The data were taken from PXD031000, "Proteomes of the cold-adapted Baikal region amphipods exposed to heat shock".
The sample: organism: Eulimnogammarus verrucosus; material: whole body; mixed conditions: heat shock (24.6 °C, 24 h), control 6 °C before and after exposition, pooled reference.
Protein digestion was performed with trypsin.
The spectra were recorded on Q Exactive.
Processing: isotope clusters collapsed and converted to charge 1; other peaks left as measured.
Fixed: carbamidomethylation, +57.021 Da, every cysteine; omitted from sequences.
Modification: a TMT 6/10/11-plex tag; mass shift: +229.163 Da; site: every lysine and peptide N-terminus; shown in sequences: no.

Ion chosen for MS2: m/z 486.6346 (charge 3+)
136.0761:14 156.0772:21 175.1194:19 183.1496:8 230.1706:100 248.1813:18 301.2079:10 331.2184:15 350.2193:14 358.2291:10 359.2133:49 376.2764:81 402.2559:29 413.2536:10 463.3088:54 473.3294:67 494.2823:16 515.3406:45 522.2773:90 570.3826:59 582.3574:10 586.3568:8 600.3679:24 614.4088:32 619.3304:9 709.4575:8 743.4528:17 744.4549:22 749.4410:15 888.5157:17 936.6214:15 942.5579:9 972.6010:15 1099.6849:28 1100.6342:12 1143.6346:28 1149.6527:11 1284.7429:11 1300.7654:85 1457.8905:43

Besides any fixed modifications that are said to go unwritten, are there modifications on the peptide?
No modifications to list.

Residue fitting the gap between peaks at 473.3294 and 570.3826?
Delta = 97.0532; match: proline (P) (residue mass 97.0528).

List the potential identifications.
- EYPLRPPK | 99%

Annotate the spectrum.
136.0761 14 imm. Y
156.0772 21 ?
175.1194 19 ?
183.1496 8 ?
230.1706 100 cleaved tag
248.1813 18 ?
301.2079 10 ?
331.2184 15 a1
350.2193 14 ?
358.2291 10 ?
359.2133 49 b1
376.2764 81 y1
402.2559 29 ?
413.2536 10 ?
463.3088 54 ?
473.3294 67 y2
494.2823 16 a2
515.3406 45 ?
522.2773 90 b2
570.3826 59 y3
582.3574 10 ?
586.3568 8 ?
600.3679 24 ?
614.4088 32 ?
619.3304 9 b3
709.4575 8 y4-NH3
743.4528 17 ?
744.4549 22 ?
749.4410 15 ?
888.5157 17 b5
936.6214 15 y6
942.5579 9 ?
972.6010 15 ?
1099.6849 28 y7
1100.6342 12 ?
1143.6346 28 ?
1149.6527 11 ?
1284.7429 11 ?
1300.7654 85 ?
1457.8905 43 precursor